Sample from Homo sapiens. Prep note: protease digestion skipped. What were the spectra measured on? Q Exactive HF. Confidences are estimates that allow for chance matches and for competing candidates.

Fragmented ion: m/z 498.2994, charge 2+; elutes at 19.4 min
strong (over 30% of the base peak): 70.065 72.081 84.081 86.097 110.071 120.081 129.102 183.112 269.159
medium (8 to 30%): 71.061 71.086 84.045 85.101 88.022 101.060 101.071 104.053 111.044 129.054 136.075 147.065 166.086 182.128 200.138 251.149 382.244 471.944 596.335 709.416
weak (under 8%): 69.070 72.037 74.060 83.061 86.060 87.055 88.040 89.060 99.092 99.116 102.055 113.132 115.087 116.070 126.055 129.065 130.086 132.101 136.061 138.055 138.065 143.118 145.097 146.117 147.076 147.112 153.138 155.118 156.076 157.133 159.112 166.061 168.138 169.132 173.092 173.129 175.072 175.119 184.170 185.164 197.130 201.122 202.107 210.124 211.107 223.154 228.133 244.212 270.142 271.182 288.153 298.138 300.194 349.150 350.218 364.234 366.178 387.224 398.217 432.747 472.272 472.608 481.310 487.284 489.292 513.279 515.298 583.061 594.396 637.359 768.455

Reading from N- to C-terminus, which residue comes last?
Leucine or isoleucine, i.e. L/I.

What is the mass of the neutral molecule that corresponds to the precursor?
First m/z − 1.00728, then × 2: 994.584 Da.

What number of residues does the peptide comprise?
A total of 9 residues.

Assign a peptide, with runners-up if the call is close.
* QVSSLVLHI, 0.99

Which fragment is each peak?
86.10 (L/I immonium), 110.07 (H immonium), 72.08 (V immonium), 269.16 (y2), 200.14 (a2), 84.05 (Q-NH3 immonium), 251.15 (y2-H2O), 596.34 (b6-H2O), 382.24 (y3), 709.42 (b7-H2O), 101.07 (a1), 481.31 (y4), 132.10 (y1), 210.12 (b2-H2O), 350.22 (int(VLH)), 228.13 (b2), 768.46 (y7), 387.22 (int(VSSL)), 211.11 (b2-NH3), 594.40 (y5), 270.14 (int(SSL-H2O)), 288.15 (int(SSL)), 432.75 (b8^2+), 298.14 (b3-NH3), 364.23 (y3-H2O), 489.29 (parent-H2O^2+)

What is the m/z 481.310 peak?
m/z 481.310 is y4: the last 4 residues (VLHI), charge 1+.

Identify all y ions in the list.
y1, y2, y3, y4, y5 and y7.